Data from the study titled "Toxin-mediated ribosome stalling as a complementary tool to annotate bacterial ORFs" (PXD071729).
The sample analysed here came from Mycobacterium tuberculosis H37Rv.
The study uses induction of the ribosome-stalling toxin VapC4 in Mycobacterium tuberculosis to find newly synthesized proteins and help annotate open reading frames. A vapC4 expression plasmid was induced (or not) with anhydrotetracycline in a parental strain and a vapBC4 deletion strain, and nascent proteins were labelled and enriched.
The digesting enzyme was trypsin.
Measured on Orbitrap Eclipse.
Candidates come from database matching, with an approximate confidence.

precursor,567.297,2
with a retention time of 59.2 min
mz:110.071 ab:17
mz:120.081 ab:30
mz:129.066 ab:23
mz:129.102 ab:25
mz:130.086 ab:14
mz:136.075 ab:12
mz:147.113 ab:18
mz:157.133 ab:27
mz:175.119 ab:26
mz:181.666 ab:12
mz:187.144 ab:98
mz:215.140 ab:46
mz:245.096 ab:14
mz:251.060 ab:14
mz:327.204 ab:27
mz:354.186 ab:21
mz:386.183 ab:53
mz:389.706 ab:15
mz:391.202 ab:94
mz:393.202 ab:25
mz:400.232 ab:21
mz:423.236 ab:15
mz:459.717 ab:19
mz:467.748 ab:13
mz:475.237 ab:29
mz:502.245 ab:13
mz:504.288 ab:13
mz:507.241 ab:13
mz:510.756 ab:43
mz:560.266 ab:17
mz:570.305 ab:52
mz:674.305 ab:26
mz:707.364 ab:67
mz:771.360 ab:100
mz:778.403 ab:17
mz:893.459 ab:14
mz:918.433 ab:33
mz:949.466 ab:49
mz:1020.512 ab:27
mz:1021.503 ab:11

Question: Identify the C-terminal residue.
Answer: It is arginine (R).

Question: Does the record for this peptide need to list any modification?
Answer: None.

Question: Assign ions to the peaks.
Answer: 110.071: immonium H, 120.081: immonium F, 157.133: a2, 175.119: y1, 354.186: y5 2+, 386.183: HFT internal, 389.706: y6 2+, 423.236: y3, 475.237: y8 2+, 502.245: y9-NH3 2+, 510.756: y9 2+, 570.305: y4, 707.364: y5, 778.403: y6, 949.466: y8, 1020.512: y9

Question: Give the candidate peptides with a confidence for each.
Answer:
#1 LAGNAHFTFR | secure, 99%

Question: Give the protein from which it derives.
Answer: IscS-like cysteine desulfurase (iscS, P9WQ71), residues 296 to 305.

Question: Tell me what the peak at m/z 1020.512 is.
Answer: m/z 1020.512, ion y9, the last 9 residues (AGNAHFTFR), charge 1+.